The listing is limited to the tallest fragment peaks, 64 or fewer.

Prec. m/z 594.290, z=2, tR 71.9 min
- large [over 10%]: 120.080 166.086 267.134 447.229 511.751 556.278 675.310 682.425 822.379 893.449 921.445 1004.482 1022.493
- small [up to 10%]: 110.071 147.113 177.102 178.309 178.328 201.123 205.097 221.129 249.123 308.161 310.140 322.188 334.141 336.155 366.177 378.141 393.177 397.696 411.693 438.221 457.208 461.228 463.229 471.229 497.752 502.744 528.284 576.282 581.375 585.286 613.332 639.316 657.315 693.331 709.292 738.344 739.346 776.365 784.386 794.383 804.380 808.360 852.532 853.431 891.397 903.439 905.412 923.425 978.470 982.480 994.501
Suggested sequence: LDHPPDFVTF
Confidence in the match: secure
Modifications: none | Theoretical neutral mass: 1186.5659 Da | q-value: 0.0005 | Order not shown by the fragments: L1-H3, P5-D6
Ion assignments:
m/z 166.086: y1
m/z 267.134: y2
m/z 366.177: b3
m/z 463.229: b4
m/z 675.310: b6
m/z 822.379: b7
m/z 411.693: b7++
m/z 921.445: b8
m/z 461.228: b8++
m/z 1022.493: b9
m/z 511.751: b9++
m/z 249.123: y2-H2O
m/z 471.229: y8-H2O++
m/z 903.439: b8-H2O
m/z 1004.482: b9-H2O
m/z 502.744: b9-H2O++
m/z 201.123: a2
m/z 794.383: a7
m/z 893.449: a8
m/z 994.501: a9
m/z 585.286: prec-H2O++
m/z 310.140: internal-PPD
m/z 457.208: internal-PPDF
m/z 556.278: internal-PPDFV
m/z 110.071: Imm-H
m/z 120.080: Imm-F

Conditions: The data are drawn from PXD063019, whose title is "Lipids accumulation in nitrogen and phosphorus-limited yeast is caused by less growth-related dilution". Species in the dataset: Yarrowia lipolytica and Rhodotorula toruloides. Sample details: strain: IFO0880; material: cells; method: label-free data-dependent acquisition, Orbitrap Fusion Lumos. Protease used: trypsin. The fragments were produced by HCD.